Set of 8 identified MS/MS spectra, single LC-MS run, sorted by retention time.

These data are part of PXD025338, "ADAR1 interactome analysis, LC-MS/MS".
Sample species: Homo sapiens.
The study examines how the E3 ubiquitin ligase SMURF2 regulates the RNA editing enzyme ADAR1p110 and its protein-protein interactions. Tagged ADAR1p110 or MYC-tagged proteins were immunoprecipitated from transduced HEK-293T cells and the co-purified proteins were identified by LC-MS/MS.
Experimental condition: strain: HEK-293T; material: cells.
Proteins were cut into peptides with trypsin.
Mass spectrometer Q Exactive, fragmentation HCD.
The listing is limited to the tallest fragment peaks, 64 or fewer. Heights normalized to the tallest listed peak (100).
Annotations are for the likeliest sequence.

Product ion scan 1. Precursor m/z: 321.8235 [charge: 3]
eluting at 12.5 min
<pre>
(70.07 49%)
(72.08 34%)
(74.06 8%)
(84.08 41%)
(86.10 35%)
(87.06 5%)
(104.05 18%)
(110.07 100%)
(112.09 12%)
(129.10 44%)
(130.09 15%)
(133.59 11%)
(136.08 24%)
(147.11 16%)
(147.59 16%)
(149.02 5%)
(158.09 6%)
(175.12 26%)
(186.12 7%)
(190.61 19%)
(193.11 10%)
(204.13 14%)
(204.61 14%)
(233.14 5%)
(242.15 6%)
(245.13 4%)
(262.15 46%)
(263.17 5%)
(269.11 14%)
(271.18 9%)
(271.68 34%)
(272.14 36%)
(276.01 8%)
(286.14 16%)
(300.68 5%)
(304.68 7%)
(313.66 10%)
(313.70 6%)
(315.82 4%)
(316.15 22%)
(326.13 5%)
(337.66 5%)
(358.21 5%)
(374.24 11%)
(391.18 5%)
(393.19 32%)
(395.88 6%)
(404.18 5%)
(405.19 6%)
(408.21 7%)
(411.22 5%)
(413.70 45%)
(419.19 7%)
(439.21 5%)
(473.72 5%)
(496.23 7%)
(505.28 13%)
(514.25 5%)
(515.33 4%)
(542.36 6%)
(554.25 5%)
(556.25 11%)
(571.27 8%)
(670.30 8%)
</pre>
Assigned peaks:
175.12 y1 +R
262.15 y2 +S
393.19 y3 +M
556.25 y4 +Y
670.30 y5 +N
413.70 y6^2+ +R
147.59 b2^2+ +HR
408.21 b3 +N
204.61 b3^2+
571.27 b4 +Y
286.14 b4^2+
158.09 y1-NH3
245.13 y2-NH3
405.19 y6-NH3^2+
391.18 b3-NH3
554.25 b4-NH3
315.82 precursor-H2O^3+
316.15 precursor-NH3^3+
87.06 immonium N
104.05 immonium M
110.07 immonium H
112.09 immonium R-NH3
136.08 immonium Y
Best match: HRNYMSR
Assignment confidence: 99%
Alternative assignments: none
Modifications: none
Elemental formula: C39H62N16O11S
Theoretical neutral mass: 962.4505 Da
Error: -1.9 ppm
Explained intensity: 45%
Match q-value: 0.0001
Order taken from the database: none

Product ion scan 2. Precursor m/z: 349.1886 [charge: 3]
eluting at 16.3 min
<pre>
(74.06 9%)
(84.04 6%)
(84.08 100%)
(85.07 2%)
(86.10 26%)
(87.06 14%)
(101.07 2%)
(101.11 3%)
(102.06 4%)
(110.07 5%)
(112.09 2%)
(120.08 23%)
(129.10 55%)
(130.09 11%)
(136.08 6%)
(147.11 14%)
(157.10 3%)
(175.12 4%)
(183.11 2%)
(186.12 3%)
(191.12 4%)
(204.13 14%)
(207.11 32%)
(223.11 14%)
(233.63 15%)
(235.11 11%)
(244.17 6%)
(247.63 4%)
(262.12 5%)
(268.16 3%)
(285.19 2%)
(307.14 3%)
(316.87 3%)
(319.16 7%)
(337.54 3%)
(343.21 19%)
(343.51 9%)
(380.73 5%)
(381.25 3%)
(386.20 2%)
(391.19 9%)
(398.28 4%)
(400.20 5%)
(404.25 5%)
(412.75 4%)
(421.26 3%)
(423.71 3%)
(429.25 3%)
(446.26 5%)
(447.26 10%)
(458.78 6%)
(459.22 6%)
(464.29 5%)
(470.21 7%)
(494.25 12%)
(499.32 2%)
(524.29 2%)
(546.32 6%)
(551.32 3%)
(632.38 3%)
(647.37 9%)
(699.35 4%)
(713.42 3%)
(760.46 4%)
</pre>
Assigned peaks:
147.11 y1 +K
74.06 y1^2+
307.14 y2 +C[Carbamidomethyl]
470.21 y3 +Y
699.35 y5 +TK
423.71 y6^2+ +F
129.10 y1-H2O
130.09 y1-NH3
183.11 b2-NH3
101.11 a1
343.51 precursor-NH3^3+
84.08 immonium K-NH3
120.08 immonium F
136.08 immonium Y
Best match: KAFTKYC[Carbamidomethyl]K
Assignment confidence: 99%
Alternative assignments: none
Modifications: carbamidomethylation on C7
Elemental formula: C48H76N12O12S
Theoretical neutral mass: 1044.5426 Da
Error: +1.3 ppm
Explained intensity: 43%
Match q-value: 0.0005
Order taken from the database: K1-A2, T4-K5
Looks chimeric with: KGVITVKDGK (3+), giving b2 186.12, y2 204.13, b3 285.19, y3 319.16, b4 398.28, y4 447.26, b5 499.32, y5 546.32, y6 647.37, y7 760.46

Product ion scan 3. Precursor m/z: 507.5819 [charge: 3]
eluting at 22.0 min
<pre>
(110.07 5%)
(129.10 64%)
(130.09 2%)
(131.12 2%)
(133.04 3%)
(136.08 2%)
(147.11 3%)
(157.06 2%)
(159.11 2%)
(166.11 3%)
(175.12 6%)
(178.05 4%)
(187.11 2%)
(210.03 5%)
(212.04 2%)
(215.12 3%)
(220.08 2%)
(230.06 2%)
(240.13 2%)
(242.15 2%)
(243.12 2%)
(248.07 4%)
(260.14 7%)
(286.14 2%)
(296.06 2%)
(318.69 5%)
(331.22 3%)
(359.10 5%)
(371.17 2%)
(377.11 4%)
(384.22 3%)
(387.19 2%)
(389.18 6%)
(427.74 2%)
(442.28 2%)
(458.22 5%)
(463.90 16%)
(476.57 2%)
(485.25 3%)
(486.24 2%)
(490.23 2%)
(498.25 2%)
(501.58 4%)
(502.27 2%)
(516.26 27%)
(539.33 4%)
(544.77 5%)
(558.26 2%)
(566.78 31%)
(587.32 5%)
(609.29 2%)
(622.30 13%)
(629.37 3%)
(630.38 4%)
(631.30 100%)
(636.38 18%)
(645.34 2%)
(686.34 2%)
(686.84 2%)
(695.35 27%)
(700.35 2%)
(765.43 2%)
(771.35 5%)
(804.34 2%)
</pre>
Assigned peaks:
175.12 y1 +R
331.22 y2 +R
166.11 y2^2+
516.26 y8^2+
566.78 y9^2+ +T
631.30 y10^2+ +E
695.35 y11^2+ +K
463.90 y11^3+
260.14 b2 +MK
389.18 b3 +E
490.23 b4 +T
804.34 y6-NH3
558.26 y9-NH3^2+
622.30 y10-H2O^2+
686.34 y11-H2O^2+
686.84 y11-NH3^2+
243.12 b2-NH3
371.17 b3-H2O
501.58 precursor-H2O^3+
133.04 immonium C(cam)
Best match: MKETPLSNC[Carbamidomethyl]ERR
Assignment confidence: 99%
Alternative assignments: none
Modifications: carbamidomethylation on C9
Elemental formula: C60H105N21O21S2
Theoretical neutral mass: 1519.7235 Da
Error: +0.2 ppm
Explained intensity: 56%
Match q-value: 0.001
Order taken from the database: P5-E10

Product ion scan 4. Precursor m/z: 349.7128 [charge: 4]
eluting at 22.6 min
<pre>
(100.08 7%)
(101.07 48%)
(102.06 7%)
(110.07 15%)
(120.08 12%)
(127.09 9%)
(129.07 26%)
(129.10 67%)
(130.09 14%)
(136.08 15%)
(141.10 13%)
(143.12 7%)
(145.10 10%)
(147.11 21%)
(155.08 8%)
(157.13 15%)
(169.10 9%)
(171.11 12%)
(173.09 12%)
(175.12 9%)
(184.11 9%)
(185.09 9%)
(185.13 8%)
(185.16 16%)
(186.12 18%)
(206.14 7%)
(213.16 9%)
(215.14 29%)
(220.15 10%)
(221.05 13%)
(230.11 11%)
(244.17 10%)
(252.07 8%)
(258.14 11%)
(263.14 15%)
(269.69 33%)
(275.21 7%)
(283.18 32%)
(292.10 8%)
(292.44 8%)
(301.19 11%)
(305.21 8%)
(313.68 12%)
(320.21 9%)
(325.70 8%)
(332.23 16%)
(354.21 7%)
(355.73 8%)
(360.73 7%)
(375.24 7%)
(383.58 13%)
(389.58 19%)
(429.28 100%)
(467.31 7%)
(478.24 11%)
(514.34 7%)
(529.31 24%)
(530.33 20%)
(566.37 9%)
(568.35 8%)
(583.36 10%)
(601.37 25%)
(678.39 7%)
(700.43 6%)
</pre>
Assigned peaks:
147.11 y1 +K
275.21 y2 +K
332.23 y3 +G
429.28 y4 +P
215.14 y4^2+
530.33 y5 +T
601.37 y6 +A
301.19 y6^2+
700.43 y7 +V
389.58 y12^3+
292.44 y12^4+
129.07 b2 +GA
230.11 b3 +T
129.10 y1-H2O
130.09 y1-NH3
583.36 y6-H2O
678.39 b8-H2O
101.07 a2
283.18 internal PGK
354.21 internal PGKA
566.37 internal PGKALV
Best match: GATPGKALVATPGKK
Assignment confidence: 99%
Alternative assignments: none
Modifications: none
Elemental formula: C62H110N18O18
Theoretical neutral mass: 1394.8245 Da
Error: -1.8 ppm
Explained intensity: 51%
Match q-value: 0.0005
Order taken from the database: G1-A2, P4-L8

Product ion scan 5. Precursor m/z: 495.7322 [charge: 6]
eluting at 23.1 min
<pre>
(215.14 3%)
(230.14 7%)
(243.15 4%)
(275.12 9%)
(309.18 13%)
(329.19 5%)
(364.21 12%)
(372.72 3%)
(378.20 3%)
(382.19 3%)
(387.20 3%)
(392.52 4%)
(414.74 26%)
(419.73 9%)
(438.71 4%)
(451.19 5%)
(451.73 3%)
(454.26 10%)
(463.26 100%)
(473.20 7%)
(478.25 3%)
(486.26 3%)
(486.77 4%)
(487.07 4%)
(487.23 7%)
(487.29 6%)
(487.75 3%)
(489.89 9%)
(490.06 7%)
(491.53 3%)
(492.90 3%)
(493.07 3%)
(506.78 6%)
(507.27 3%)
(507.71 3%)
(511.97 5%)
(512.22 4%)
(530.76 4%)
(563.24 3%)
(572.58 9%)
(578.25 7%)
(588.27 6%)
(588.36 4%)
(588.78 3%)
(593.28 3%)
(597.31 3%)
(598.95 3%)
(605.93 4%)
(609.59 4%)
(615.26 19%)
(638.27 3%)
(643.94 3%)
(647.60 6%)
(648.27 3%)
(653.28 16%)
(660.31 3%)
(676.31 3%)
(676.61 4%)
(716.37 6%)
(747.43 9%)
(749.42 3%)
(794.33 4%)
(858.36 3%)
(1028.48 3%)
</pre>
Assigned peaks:
329.19 y3 +PGR
243.15 y4^2+ +R
364.21 y6^2+ +LE
414.74 y7^2+ +T
463.26 y8^2+ +P
309.18 y8^3+
506.78 y9^2+ +S
598.95 y15^3+
275.12 b2 +HH
660.31 b5 +QEK
387.20 b6^2+ +L
451.73 b7^2+ +E
530.76 b9^2+ +AS
588.27 b10^2+ +D
392.52 b10^3+
794.33 b13^2+ +C[Carbamidomethyl]DH
858.36 b14^2+ +Q
572.58 b14^3+
615.26 b15^3+ +Q
653.28 b16^3+ +N
597.31 y5-NH3
454.26 y8-H2O^2+
378.20 b6-H2O^2+
492.90 precursor-NH3^6+
215.14 internal TL
493.07 precursor-NH3^6+ isotope
Best match: HHQEKLEASDC[Carbamidomethyl]DHQQNSPTLERPGR
Assignment confidence: 99%
Alternative assignments: none
Modifications: carbamidomethylation on C11
Elemental formula: C120H189N43O44S
Theoretical neutral mass: 2968.3594 Da
Error: -3.3 ppm
Explained intensity: 62%
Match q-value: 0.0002
Order taken from the database: Q3-K5, A8-S9, C11-H13, L20-E21, P23-R25

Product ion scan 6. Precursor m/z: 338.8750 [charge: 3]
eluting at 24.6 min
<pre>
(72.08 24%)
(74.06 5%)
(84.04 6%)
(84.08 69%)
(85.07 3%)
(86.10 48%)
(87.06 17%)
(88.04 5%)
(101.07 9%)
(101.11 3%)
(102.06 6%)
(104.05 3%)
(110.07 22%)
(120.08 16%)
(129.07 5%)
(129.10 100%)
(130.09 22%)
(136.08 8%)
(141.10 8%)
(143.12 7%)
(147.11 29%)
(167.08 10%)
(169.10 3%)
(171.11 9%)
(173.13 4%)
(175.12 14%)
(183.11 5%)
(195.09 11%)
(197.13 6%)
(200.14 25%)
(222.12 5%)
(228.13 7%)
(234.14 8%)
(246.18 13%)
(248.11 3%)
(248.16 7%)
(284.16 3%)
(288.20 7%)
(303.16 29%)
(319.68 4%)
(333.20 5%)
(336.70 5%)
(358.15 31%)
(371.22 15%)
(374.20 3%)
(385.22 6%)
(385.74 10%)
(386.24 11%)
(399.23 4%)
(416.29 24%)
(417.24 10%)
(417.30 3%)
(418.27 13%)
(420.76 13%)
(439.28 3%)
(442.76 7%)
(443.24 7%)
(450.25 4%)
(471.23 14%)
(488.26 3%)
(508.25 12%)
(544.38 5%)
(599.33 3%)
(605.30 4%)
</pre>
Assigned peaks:
147.11 y1 +K
74.06 y1^2+
246.18 y2 +V
416.29 y4 +GI
544.38 y5 +K
439.28 y8^2+ +GYI
195.09 b2 +HG
358.15 b3 +Y
471.23 b4 +I
599.33 b5 +K
385.22 b7^2+ +GI
129.10 y1-H2O
130.09 y1-NH3
319.68 b6-H2O^2+
443.24 a4
333.20 precursor-NH3^3+
72.08 immonium V
84.08 immonium K-NH3
86.10 immonium L/I
101.11 immonium K
110.07 immonium H
136.08 immonium Y
Best match: HGYIKGIVK
Assignment confidence: 99%
Alternative assignments: none
Modifications: none
Elemental formula: C48H79N13O11
Theoretical neutral mass: 1013.6022 Da
Error: +1.0 ppm
Explained intensity: 57%
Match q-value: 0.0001
Order taken from the database: G6-I7

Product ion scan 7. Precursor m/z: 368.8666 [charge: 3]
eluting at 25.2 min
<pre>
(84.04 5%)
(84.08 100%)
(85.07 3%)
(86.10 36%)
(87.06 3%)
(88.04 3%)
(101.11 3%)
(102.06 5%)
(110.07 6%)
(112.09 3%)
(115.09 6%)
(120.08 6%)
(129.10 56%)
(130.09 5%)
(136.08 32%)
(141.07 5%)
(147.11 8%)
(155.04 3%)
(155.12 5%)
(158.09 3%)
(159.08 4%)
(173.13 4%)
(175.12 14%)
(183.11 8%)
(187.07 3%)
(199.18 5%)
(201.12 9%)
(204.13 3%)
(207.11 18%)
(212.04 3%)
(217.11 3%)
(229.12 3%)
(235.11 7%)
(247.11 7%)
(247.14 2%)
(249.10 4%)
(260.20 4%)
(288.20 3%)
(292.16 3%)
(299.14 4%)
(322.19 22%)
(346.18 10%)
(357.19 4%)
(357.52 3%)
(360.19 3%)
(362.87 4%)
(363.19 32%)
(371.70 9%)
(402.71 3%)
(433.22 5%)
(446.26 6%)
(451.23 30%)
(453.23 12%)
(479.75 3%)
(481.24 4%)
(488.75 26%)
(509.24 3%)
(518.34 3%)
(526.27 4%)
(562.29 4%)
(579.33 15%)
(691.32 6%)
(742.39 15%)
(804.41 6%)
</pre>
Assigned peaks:
175.12 y1 +R
322.19 y2 +F
451.23 y3 +E
579.33 y4 +K
742.39 y5 +Y
371.70 y5^2+
453.23 y6^2+ +Y
488.75 y7^2+ +A
526.27 b4
158.09 y1-NH3
433.22 y3-H2O
217.11 y3-H2O^2+
479.75 y7-H2O^2+
183.11 b2-NH3
346.18 b3-NH3
509.24 b4-NH3
101.11 a1
363.19 precursor-NH3^3+
84.04 immonium E-H2O
84.08 immonium K-NH3
102.06 immonium E
112.09 immonium R-NH3
120.08 immonium F
136.08 immonium Y
Best match: KAYYKEFR
Assignment confidence: 99%
Alternative assignments: none
Modifications: none
Elemental formula: C53H77N13O13
Theoretical neutral mass: 1103.5764 Da
Error: +1.4 ppm
Explained intensity: 58%
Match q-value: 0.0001
Order taken from the database: none

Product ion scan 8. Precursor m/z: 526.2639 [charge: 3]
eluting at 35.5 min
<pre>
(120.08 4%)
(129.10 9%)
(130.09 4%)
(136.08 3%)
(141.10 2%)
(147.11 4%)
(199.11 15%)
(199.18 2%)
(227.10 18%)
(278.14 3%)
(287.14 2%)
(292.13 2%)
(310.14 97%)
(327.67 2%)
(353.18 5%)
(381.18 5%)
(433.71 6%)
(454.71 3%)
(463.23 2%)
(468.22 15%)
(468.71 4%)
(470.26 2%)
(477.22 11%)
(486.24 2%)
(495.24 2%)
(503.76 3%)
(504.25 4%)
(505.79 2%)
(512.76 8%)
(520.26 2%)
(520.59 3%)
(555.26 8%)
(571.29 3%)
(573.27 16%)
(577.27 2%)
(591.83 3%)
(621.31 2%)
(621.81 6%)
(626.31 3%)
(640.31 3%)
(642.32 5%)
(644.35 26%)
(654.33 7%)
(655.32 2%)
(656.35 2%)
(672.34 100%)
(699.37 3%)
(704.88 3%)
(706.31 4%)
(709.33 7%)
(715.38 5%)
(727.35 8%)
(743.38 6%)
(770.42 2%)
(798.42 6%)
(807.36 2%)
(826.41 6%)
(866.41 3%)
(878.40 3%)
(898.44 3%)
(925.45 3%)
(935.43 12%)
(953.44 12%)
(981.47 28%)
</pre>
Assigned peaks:
147.11 y1 +K
571.29 y4 +NYF
770.42 y6 +AK
577.27 b5
706.31 b6 +E
807.36 b7 +T
878.40 b8 +A
129.10 y1-H2O
130.09 y1-NH3
709.33 y11-NH3^2+
495.24 b9-NH3^2+
520.26 precursor-H2O^3+
520.59 precursor-NH3^3+
120.08 immonium F
136.08 immonium Y
Best match: AARDYETAKNYFK
Assignment confidence: 90%
Alternative assignments: none
Modifications: none
Elemental formula: C71H105N19O22
Theoretical neutral mass: 1575.7682 Da
Error: +1.1 ppm
Explained intensity: 10%
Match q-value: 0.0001
Order taken from the database: A1-Y5, N10-F12